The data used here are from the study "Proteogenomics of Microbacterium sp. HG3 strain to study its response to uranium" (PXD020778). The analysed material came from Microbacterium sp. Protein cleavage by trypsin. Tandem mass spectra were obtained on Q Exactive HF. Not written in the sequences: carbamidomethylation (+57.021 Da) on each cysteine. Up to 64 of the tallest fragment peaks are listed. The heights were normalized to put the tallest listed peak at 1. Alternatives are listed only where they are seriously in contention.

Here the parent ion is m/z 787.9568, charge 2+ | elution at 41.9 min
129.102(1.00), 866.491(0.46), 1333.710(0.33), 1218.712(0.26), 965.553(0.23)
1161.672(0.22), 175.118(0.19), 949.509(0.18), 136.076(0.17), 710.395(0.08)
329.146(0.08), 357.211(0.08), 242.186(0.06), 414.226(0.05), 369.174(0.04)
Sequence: LKDGPVVGVHLLGDR
ID confidence: 0.99
Other contenders: none
Mods: none
Chemical formula: C70H119N21O20
Calculated monoisotopic mass: 1573.8940 Da
Share of listed intensity explained: 57%
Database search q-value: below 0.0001
Fragment ions: y8+ = 866.49 | y13+ = 1333.71 | y12+ = 1218.71 | y9+ = 965.55 | y11+ = 1161.67 | y1+ = 175.12 | y6+ = 710.40 | b3+ = 357.21 | b2+ = 242.19 | int. DGPV = 369.17